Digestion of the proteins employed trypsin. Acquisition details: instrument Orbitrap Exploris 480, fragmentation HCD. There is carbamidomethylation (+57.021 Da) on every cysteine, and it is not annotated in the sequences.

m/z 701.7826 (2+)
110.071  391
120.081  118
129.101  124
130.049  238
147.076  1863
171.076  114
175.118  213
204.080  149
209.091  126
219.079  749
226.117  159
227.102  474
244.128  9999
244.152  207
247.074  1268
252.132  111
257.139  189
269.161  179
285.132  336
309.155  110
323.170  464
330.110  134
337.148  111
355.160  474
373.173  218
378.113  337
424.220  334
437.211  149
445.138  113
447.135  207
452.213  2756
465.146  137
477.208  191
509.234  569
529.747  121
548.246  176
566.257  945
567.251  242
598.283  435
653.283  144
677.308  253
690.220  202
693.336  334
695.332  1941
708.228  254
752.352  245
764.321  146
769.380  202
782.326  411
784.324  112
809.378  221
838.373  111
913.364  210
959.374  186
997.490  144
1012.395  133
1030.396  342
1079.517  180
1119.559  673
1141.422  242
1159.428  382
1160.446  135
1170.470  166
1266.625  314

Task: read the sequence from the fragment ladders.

The neutral mass calculated from the precursor m/z 701.7826 and charge 2+ is 1401.551 Da.

For the y series, read from the C-terminus and start from water plus a proton (19.018):
y1 147.076: +128.058 = Q
y2 244.128: +97.052 = P
y3 373.173: +129.045 = E
y? 598.283: +225.110 = perhaps P + Q (order unknown)
y? 695.332: +97.049 = P
y? 752.352: +57.020 = G
y? 809.378: +57.026 = G
Between the last y ion and the whole peptide (MH+): 593.18 = a stretch that the mass alone does not identify

Beginning at a proton (1.007), read the b ions from the N-terminus:
b2 247.074: +246.067 = perhaps D + M (order unknown)
b3 378.113: +131.039 = M
b4 465.146: +87.033 = S
b? 708.228: +243.082 = perhaps D + Q, or E + N, or G + W (order unknown)
b? 1030.396: +322.168 = a stretch that the mass alone does not identify
b? 1159.428: +129.032 = E
The last b ion falls 225.12 short of MH+ minus water, which corresponds to perhaps P + Q (order unknown)

Joining the ladders at b 465.146 and y 809.378: 129.04 = E

Sequence with mass gaps: [gap 246.067]MSEGGP[gap 225.110]EPQ.

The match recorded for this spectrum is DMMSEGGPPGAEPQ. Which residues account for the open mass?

246.067: DM, 246.067 by calculation
225.110: PGA, 225.111 by calculation
Whole peptide: calculated 1401.554 Da, measured 1401.551.

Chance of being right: 0.99
Fragment annotation: 244.128 y2+ | 452.213 internal PPGAE | 695.332 y7+ | 147.076 y1+ | 247.074 b2+ | 219.079 a2+ | 227.102 y2-NH3+ | 355.160 y3-H2O+ | 323.170 internal PPGA | 598.283 y6+ | 1159.428 b12+ | 1030.396 b11+ | 378.113 b3+ | 708.228 b7+ | 752.352 y8+ | 1141.422 b12-H2O+ | 130.049 y1-NH3+ | 809.378 y9+ | 373.173 y3+ | 447.135 b4-H2O+ | 690.220 b7-H2O+ | 226.117 y2-H2O+ | 465.146 b4+ | 1012.395 b11-H2O+ | 252.132 internal GPP | 309.155 internal GGPP